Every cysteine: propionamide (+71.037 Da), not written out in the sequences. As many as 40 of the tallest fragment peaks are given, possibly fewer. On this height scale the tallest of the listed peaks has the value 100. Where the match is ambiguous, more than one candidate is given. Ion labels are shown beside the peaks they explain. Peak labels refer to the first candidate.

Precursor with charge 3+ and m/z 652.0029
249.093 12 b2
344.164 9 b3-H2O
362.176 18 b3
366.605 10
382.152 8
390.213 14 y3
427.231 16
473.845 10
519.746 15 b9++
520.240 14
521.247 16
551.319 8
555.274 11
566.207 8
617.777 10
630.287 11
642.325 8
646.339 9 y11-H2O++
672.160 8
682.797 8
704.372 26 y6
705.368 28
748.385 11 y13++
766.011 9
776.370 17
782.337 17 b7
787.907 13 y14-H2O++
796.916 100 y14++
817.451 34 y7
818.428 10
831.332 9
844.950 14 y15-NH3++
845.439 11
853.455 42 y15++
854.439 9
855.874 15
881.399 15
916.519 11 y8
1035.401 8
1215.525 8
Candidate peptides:
1) TM[+15.9949]LPGEHQQVLSNLQSR (very high, 99%)
Calculated mass: 1952.9738 Da; Bond coverage: 8 of 16; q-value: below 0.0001; From protein: Dystonin (DST, Q03001); Location: 999-1015; Precursor neutral mass: 1952.987 Da

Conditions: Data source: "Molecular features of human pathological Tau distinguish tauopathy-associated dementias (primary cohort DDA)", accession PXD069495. Sample from Homo sapiens. Conditions of this sample: material: cerebral cortex; clinical group: Alzheimer disease; extract: sarkosyl-insoluble fraction. Peptides were produced with trypsin as the protease. The measurements were made on timsTOF Pro.